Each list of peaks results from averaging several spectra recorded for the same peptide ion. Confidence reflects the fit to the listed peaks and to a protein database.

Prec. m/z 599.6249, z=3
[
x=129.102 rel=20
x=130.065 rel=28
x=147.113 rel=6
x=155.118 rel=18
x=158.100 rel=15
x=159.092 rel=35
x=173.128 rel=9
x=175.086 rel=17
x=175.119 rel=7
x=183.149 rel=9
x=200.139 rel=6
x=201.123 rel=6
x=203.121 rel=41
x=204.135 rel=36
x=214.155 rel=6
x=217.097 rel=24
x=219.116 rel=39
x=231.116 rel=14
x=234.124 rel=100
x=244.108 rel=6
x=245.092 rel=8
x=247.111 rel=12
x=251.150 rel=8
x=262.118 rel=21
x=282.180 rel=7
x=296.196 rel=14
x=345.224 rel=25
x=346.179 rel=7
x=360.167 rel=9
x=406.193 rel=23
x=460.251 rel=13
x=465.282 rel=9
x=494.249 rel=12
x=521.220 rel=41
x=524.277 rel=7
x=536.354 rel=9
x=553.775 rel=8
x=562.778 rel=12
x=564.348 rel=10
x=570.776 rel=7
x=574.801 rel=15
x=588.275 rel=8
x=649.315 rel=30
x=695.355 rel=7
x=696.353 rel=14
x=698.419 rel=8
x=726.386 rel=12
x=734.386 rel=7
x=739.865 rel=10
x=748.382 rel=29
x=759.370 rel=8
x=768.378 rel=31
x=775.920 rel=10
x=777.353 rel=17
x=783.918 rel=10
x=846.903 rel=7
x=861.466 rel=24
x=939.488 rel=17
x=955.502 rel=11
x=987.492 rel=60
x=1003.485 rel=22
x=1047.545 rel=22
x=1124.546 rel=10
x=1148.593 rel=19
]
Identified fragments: y1 147.113, y2 204.135, y4 406.193, y5 521.220, y6 649.315, y7 748.382, y8 861.466, y9 1047.545, y9 2+ 524.277, y10 2+ 574.801, y14 2+ 768.378, b2 262.118, y1-H2O 129.102, y14-H2O 2+ 759.370, b2-H2O 244.108, b2-NH3 245.092, a2 234.124, immonium W 159.092
Proposed peptide: NFGSGWTWLVKN[+0.9840]SDGK (0.99)
Modified residues: deamidation on N12
Chemical formula: C82H117N21O25
Calculated monoisotopic mass: 1795.8529 Da
Cleavages seen: 10 of 15
From protein: Superoxide dismutase [Fe] (sodB, P0AGD3)
Taxon: Escherichia coli
Residues the ladder does not order: N1-F2, G3-W6, S13-D14

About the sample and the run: Sample: Escherichia coli. Which fragmentation method? HCD.